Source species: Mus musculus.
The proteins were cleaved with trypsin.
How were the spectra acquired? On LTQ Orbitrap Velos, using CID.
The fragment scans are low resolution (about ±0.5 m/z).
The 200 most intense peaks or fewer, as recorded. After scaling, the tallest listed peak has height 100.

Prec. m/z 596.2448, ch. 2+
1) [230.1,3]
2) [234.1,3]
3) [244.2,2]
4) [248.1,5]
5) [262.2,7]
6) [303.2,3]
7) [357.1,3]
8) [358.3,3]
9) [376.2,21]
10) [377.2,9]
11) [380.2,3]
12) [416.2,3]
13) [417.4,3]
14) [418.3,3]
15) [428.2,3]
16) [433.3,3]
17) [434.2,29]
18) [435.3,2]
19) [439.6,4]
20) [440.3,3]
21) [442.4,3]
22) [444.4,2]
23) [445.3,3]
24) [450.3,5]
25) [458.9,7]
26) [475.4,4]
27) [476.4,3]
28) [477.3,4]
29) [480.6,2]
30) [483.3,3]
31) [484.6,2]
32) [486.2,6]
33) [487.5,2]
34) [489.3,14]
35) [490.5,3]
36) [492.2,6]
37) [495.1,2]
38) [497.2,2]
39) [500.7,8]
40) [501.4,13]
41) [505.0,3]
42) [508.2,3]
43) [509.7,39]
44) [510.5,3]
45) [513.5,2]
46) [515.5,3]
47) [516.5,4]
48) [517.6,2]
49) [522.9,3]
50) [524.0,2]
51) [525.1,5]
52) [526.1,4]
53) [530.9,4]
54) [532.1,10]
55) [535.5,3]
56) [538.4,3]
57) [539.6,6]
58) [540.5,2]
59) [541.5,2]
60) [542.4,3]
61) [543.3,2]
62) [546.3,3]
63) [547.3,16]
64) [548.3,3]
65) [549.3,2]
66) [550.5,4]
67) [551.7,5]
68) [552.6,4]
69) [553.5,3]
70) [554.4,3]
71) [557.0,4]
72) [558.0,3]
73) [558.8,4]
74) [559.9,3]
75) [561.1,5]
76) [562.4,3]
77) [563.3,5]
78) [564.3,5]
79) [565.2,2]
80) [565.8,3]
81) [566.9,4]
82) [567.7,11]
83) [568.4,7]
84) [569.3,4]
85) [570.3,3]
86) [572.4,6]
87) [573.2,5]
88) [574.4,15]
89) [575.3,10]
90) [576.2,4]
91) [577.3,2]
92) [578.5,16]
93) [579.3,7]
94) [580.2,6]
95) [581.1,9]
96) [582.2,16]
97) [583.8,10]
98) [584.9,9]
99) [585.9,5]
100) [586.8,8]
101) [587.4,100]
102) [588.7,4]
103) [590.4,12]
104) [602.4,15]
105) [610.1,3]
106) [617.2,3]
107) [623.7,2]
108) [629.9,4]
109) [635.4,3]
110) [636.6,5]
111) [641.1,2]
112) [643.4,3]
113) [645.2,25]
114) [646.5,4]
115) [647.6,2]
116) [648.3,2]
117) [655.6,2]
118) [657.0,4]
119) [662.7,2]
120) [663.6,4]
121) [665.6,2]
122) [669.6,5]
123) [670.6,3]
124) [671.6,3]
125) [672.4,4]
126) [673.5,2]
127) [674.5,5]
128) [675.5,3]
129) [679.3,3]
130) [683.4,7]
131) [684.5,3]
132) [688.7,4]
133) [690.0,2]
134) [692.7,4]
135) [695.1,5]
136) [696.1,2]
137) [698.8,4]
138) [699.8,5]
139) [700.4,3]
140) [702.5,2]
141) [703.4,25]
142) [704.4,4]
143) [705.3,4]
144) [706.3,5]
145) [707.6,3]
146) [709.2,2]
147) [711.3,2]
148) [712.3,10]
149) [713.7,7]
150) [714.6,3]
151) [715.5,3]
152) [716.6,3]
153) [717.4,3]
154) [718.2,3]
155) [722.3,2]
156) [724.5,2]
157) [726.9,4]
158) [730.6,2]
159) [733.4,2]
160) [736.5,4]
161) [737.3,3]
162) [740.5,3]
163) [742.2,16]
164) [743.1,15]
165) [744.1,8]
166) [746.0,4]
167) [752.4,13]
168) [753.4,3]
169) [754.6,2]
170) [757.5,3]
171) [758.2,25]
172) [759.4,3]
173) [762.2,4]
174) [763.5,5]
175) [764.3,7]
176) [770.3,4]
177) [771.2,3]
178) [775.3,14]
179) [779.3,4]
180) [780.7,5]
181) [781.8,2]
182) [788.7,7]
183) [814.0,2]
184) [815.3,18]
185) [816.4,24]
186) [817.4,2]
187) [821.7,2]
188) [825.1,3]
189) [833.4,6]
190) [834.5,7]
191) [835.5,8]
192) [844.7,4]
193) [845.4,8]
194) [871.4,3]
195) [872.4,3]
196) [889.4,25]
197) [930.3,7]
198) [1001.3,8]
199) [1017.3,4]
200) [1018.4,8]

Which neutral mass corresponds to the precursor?
1190.475 Da, i.e. (m/z − 1.00728) × 2.

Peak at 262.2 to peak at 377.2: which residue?
Taking the difference yields 115.0, in agreement with aspartate (D), residue mass 115.0.

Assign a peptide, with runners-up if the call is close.
(+42.01)-MENC(+125.05)LGDSR - 99%

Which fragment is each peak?
262.2,y2
377.2,y3
434.2,y4
435.3,y4 M+1
509.7,y8 2+
547.3,y5
548.3,y5 M+1
587.4,parent-H2O 2+
645.2,b4
758.2,b5
759.4,b5 M+1
775.3,y6
815.3,b6
889.4,y7
930.3,b7
1018.4,y8